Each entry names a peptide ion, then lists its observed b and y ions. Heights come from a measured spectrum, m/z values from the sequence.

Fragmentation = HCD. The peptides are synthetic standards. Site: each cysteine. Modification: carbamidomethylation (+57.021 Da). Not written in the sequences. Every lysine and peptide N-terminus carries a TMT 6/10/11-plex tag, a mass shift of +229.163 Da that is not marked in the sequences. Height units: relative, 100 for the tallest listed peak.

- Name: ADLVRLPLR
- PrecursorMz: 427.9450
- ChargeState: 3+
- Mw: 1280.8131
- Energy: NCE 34
# m/z|INTENSITY|assignment
433.800|100|y7²⁺
416.234|64|b2
175.119|41|y1
392.748|32|b5²⁺
385.256|27|y3
529.318|27|b3
449.290|23|b6²⁺
554.358|23|b8²⁺
498.340|18|y4
497.816|9|b7²⁺

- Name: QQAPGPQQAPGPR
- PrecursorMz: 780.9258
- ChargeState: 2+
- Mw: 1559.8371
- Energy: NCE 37
# m/z|INTENSITY|assignment
1004.527|100|y10
557.324|81|b3
486.287|77|b2
358.229|55|b1
1075.564|29|y11
426.246|28|y4
1203.623|23|y12
1135.606|14|b9
711.399|13|b5
907.474|11|y9
1064.569|11|b8
497.283|10|y5
850.453|9|y8
502.767|7|y10²⁺
936.510|6|b7
625.342|5|y6
175.119|4|y1
272.172|3|y2
654.377|3|b4
329.193|2|y3
425.730|2|y8²⁺
538.286|1|y11²⁺
753.400|1|y7
1289.680|1|b11

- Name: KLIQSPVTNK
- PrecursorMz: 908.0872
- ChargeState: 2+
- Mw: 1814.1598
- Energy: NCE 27
# m/z|INTENSITY|assignment
787.488|100|y5
587.428|84|b1
813.596|75|b3
874.520|74|y6
376.276|71|y1
700.512|65|b2
941.655|64|b4
1228.746|64|y9
1002.578|63|y7
1028.687|59|b5
591.366|53|y3
490.319|46|y2
1115.662|43|y8
1224.808|35|b7
1325.856|17|b8

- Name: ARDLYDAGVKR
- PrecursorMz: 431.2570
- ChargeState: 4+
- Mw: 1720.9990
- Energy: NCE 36
# m/z|INTENSITY|assignment
482.258|100|b6²⁺
380.256|97|y5²⁺
175.119|54|y1
546.288|44|b8²⁺
437.769|37|y6²⁺
286.671|32|b3²⁺
519.301|32|y7²⁺
575.843|15|y8²⁺
229.158|14|b2²⁺
517.777|14|b7²⁺
516.636|13|b10³⁺
424.745|10|b5²⁺
633.356|10|y9²⁺
343.213|8|b4²⁺
1091.568|8|b8
344.737|7|y4²⁺
595.822|7|b9²⁺
301.207|6|b1
963.510|4|b6
266.692|2|y2²⁺

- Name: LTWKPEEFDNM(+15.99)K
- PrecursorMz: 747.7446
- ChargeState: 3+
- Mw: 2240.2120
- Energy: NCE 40
# m/z|INTENSITY|assignment
343.254|100|b1
444.302|84|b2
494.323|72|b4²⁺
376.276|68|y1
802.940|67|b9²⁺
671.892|42|b7²⁺
630.381|38|b3
607.371|36|b6²⁺
987.639|29|b4
859.961|21|b10²⁺
637.354|13|y3
745.426|11|b8²⁺
1254.587|8|y8
1865.951|7|b11
1213.734|5|b6
1342.777|4|b7
1604.872|4|b9
523.311|3|y2
542.850|3|b5²⁺
752.381|3|y4
899.466|3|y10²⁺